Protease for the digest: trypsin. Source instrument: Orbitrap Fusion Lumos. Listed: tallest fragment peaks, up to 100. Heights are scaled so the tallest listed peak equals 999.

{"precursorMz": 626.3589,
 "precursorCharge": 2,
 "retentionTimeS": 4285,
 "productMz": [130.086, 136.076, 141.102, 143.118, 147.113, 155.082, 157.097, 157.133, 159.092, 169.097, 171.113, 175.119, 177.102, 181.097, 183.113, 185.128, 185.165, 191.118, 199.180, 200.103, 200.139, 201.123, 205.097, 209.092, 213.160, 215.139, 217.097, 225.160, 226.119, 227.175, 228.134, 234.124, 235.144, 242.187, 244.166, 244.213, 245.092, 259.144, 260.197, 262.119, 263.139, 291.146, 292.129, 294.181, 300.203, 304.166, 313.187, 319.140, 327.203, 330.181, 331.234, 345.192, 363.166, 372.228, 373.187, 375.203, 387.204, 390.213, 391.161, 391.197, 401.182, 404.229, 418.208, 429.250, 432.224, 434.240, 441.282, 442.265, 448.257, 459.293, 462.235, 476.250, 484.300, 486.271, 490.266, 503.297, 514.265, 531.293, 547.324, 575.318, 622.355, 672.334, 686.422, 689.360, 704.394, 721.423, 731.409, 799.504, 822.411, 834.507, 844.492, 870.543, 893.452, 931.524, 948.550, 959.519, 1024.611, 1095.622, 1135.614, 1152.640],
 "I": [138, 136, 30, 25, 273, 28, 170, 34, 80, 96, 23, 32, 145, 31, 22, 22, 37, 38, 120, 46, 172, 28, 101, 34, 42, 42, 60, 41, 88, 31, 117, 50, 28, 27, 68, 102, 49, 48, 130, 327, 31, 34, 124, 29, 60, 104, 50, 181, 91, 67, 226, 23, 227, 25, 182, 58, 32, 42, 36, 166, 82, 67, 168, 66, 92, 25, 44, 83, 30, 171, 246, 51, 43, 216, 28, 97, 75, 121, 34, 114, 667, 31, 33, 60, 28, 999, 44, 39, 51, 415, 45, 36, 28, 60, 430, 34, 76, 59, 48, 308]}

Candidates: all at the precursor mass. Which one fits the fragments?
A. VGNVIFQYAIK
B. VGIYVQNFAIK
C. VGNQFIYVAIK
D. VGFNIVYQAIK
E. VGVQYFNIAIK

D, which is VGFNIVYQAIK.

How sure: 99%
Ion assignments: y1-NH3 130.086, immonium Y 136.076, y1 147.113, b2 157.097, internal AI-CO 157.133, internal GF-CO 177.102, internal AI 185.128, internal IV-CO 185.165, internal QA 200.103, internal NI-CO 200.139, internal GF 205.097, internal IV 213.160, internal NI 228.134, internal FN-CO 234.124, internal VY-CO 235.144, y2-H2O 242.187, y2 260.197, internal FN 262.119, internal VY 263.139, internal YQ 292.129, b3 304.166, internal QAI 313.187, internal GFN 319.140, internal NIV 327.203, y3 331.234, internal YQA 363.166, internal FNI 375.203, a4 390.213, internal VYQ 391.197, b4-NH3 401.182, b4 418.208, internal GFNI 432.224, y4-H2O 441.282, y4-NH3 442.265, y4 459.293, internal VYQA 462.235, internal YQAI 476.250, internal NIVY 490.266, a5 503.297, b5-NH3 514.265, b5 531.293, y5 622.355, y6-NH3 704.394, y6 721.423, y7 834.507, y8-NH3 931.524, y8 948.550, y9 1095.622, y10-NH3 1135.614, y10 1152.640
Another precursor seems to contribute: LLGPALQQLGLK [z=2] - b2 227.175, y6 686.422, y7 799.504, y8 870.543, y10 1024.611